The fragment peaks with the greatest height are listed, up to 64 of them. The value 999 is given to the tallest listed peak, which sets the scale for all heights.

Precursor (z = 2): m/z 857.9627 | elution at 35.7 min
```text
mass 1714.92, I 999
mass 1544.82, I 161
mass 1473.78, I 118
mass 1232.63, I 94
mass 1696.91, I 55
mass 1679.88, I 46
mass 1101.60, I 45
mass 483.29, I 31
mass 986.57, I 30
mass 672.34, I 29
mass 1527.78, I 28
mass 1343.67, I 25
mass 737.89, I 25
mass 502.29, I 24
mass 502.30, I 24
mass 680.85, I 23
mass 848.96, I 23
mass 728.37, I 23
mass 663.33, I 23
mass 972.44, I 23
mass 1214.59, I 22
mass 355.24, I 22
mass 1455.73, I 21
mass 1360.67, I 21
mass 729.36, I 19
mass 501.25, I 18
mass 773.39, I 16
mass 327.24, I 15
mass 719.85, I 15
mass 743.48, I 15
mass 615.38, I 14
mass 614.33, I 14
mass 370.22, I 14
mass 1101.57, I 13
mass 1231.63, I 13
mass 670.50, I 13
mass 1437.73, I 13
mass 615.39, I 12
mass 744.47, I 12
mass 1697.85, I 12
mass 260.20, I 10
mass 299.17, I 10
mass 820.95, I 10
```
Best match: GIALQMDNEKINQIK (confidence 99%)
Chemical formula: C73H127N21O24S
Explained intensity: 85%
Bonds covered: 10 of 14
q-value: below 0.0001
Explained peaks:
```text
mass 1714.92, I 999, label parent
mass 1544.82, I 161, label y13
mass 1473.78, I 118, label y12
mass 1232.63, I 94, label y10
mass 1696.91, I 55, label ?
mass 1679.88, I 46, label ?
mass 1101.60, I 45, label y9
mass 483.29, I 31, label b5
mass 986.57, I 30, label y8
mass 672.34, I 29, label y11-NH3(2+)
mass 1527.78, I 28, label y13-NH3
mass 1343.67, I 25, label y11-NH3
mass 737.89, I 25, label ?
mass 502.29, I 24, label y4
mass 502.30, I 24, label ?
mass 680.85, I 23, label y11(2+)
mass 848.96, I 23, label parent-H2O(2+)
mass 728.37, I 23, label b13(2+)
mass 663.33, I 23, label ?
mass 972.44, I 23, label b9
mass 1214.59, I 22, label ?
mass 355.24, I 22, label b4
mass 1455.73, I 21, label b13
mass 1360.67, I 21, label y11
mass 729.36, I 19, label b7
mass 501.25, I 18, label ?
mass 773.39, I 16, label ?
mass 327.24, I 15, label a4
mass 719.85, I 15, label b13-NH3(2+)
mass 743.48, I 15, label y6
mass 615.38, I 14, label y5
mass 614.33, I 14, label b6
mass 370.22, I 14, label ?
mass 1101.57, I 13, label ?
mass 1231.63, I 13, label ?
mass 670.50, I 13, label ?
mass 1437.73, I 13, label b13-H2O
mass 615.39, I 12, label ?
mass 744.47, I 12, label ?
mass 1697.85, I 12, label ?
mass 260.20, I 10, label y2
mass 299.17, I 10, label ?
mass 820.95, I 10, label y14-NH3(2+)
```

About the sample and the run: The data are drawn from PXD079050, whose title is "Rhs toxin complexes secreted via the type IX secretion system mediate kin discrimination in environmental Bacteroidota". Sample species: Chryseobacterium nematophagum. The sample: material: culture supernatant (secreted proteins); time: overnight culture; extract: TCA precipitation. Protease used: trypsin. Instrument of acquisition: timsTOF HT.